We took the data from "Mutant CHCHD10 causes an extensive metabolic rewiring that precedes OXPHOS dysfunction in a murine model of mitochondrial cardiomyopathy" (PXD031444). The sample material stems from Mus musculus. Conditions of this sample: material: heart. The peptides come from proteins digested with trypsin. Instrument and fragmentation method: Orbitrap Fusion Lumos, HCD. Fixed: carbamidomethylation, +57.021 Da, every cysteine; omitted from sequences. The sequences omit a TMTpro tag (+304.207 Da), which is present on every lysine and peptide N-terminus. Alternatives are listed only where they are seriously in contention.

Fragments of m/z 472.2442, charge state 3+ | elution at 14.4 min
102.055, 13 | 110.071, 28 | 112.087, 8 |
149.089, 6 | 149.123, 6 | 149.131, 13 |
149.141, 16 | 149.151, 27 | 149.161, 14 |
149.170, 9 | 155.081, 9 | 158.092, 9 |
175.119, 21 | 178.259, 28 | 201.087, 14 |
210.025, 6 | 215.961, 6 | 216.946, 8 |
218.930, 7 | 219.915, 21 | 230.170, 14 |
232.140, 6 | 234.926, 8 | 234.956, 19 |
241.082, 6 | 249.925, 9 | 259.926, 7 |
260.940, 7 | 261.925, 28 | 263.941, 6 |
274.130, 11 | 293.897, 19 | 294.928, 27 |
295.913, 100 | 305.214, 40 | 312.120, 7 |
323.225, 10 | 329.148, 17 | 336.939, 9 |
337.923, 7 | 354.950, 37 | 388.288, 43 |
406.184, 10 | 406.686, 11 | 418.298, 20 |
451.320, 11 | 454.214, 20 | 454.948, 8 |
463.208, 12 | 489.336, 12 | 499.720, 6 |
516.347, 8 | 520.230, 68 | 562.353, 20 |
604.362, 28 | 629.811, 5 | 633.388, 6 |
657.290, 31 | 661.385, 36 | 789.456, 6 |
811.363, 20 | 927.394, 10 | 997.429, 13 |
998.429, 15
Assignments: y1 175.12, y2 232.14, y4 463.21, y5 520.23, y6 657.29, y6++ 329.15, y8 811.36, y8++ 406.18, y10 997.43, b1 418.30, b2 489.34, b3 604.36, b4 661.39, y1-NH3 158.09, a4 633.39, Imm-H 110.07, Imm-R-NH3 112.09, whole tag 305.21, y10 isotope 998.43
Top candidate: LADGPHGCAGR [0.99]
PTMs: only the fixed ones; Error: -0.0 ppm; Share of listed intensity explained: 37%; Backbone bonds with an ion: 9 of 10; Source protein: Soluble scavenger receptor cysteine-rich domain-containing protein SSC5D (Ssc5d, Q8BV57); Protein's organism: Mus musculus; Precursor neutral mass: 1413.711 Da; Stretches of unproven order: C8-A9